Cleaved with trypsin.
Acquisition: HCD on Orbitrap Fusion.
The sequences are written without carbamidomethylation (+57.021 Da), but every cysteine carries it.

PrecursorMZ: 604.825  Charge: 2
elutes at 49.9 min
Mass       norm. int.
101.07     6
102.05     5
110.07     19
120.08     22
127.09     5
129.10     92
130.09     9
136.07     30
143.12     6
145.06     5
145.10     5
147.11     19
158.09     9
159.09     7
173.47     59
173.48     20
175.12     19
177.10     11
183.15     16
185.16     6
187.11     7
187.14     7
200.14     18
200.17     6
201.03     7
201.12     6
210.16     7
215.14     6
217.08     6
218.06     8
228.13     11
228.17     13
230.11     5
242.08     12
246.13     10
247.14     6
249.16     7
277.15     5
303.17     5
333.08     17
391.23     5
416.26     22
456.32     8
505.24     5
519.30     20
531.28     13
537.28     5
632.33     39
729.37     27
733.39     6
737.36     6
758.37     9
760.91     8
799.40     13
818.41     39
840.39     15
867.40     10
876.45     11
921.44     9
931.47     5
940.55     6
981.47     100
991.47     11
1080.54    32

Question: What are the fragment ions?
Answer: y1 at 175.12 | y3 at 303.17 | y4 at 416.26 | y5 at 531.28 | y6 at 632.33 | y7 at 818.41 | y8 at 981.47 | y9 at 1080.54 | b2 at 228.17 | b3 at 391.23 | y1-NH3 at 158.09 | b2-H2O at 210.16 | a2 at 200.17 | imm. Y at 136.07 | imm. W at 159.09

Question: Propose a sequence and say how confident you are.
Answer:
  KVYWTDLAGR (prob. 0.99)

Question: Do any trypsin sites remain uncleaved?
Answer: Uncut after K1; total 1.

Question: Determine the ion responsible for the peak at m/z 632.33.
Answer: The m/z 632.33 peak is y6, meaning the last 6 residues (TDLAGR), charge 1+.